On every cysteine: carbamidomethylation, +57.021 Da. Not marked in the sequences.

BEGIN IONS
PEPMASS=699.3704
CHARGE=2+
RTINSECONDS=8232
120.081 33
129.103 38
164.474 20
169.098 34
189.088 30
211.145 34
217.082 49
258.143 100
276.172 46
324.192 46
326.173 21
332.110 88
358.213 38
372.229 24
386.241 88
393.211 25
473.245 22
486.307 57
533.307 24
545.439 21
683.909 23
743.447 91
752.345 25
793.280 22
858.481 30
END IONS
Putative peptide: (-17.03)-QIVSEDPLFKPAA (99%)
Molecular formula: C65H100N14O20
Bond coverage: 7 of 12
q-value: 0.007
Species: Danio rerio
Assigned peaks:
- 258.143: y3 +PAA
- 386.241: y4 +K
- 533.307: y5 +F
- 743.447: y7 +PL
- 372.229: y7++
- 858.481: y8 +D
- 324.192: b3 +(-17.03)-QIV
- 752.345: b7
- 393.211: b4-H2O
- 169.098: internal PA
- 189.088: internal SE-CO
- 211.145: internal PL
- 217.082: internal SE
- 276.172: internal FK
- 326.173: internal DPL
- 332.110: internal SED
- 358.213: internal PLF
- 486.307: internal PLFK
- 120.081: Imm-F

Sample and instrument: Derived from Danio rerio. Zebrafish carrying CRISPR knockout alleles of naa80, the actin N-terminal acetyltransferase, were used to test whether Naa80 acetylates actins in vivo. Skeletal muscle, heart and gut from wild-type, heterozygous and homozygous (two allele) adult fish were analysed by shotgun proteomics to read actin N-terminal acetylation status. Conditions of this sample: material: gut; genotype: wild type. Digestion protease: trypsin. Which instrument and fragmentation? Orbitrap Exploris 480 and HCD.